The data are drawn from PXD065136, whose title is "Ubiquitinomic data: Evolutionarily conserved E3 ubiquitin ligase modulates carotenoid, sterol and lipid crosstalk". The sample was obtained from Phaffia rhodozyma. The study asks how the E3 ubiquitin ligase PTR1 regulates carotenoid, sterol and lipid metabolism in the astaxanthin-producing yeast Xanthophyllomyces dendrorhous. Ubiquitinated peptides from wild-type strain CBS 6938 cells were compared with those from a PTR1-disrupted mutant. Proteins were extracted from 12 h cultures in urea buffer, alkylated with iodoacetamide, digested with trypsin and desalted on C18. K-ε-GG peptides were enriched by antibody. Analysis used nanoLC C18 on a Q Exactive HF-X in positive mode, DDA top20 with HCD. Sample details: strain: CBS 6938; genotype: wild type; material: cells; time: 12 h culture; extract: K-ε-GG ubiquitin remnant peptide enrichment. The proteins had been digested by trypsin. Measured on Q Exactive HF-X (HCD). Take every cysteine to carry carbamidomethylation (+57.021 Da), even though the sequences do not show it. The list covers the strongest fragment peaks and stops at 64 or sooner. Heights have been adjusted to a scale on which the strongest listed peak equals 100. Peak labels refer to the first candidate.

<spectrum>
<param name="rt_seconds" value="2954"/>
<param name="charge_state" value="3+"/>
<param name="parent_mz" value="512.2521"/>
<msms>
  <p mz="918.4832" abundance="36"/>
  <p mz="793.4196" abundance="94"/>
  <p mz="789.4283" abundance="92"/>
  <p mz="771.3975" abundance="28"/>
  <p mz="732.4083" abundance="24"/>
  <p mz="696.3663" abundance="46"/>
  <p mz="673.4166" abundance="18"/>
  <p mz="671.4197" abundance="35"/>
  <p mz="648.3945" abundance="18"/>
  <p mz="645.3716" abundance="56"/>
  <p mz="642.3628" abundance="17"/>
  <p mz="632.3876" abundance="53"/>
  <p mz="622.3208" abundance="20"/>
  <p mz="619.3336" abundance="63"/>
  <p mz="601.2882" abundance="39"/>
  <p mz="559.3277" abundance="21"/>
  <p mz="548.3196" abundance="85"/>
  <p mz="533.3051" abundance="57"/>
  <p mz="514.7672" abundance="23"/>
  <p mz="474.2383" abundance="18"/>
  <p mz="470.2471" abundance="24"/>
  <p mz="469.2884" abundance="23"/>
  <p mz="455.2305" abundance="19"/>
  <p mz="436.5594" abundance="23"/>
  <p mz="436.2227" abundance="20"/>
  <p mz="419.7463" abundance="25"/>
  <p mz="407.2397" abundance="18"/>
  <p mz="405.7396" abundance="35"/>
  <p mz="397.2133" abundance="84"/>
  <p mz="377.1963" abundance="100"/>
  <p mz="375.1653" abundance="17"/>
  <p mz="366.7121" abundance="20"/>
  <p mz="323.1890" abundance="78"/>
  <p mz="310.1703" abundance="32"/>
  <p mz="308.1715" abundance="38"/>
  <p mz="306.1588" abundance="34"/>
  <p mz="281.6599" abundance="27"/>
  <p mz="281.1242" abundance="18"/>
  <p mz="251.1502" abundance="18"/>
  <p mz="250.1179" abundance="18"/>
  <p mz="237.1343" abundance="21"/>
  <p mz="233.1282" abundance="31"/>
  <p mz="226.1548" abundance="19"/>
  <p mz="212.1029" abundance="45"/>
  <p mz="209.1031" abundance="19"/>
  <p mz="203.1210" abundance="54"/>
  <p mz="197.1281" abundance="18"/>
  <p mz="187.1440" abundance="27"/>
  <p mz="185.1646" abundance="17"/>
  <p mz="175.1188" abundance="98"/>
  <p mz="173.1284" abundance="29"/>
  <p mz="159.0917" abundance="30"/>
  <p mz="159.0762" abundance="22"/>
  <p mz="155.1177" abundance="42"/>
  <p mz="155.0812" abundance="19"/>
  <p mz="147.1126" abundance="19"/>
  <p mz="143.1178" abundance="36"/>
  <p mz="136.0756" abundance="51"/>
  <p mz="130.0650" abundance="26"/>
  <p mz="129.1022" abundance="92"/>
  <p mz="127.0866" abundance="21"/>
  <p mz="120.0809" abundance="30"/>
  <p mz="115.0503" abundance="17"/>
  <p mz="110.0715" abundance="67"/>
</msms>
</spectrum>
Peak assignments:
115.0503	b2+
136.0756	imm Y
175.1188	y1+
212.1029	b3+
306.1588	y2+
310.1703	y4++
366.7121	y5++
375.1653	internal PNY
377.1963	y3+
474.2383	y11+++
514.7672	y8-H2O++
619.3336	y4+
918.4832	y7+
Interpretation: GGPNYQEGLK[+114.0429]AMR (confidence 99%)
Formula: C64H103N21O21S
Precursor mass error: -0.9 ppm
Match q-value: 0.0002
Observed mass: 1533.734 Da
Residues whose order the peaks leave open: N4-Q6, E7-G8
Probable second peptide in the scan: KPHAVVIGSPPLYR, 3+, precursor 511.97. Ions: b2+ 226.1548, y4+ 548.3196, b6+ 632.3876, y5+ 645.3716, y7+ 789.4283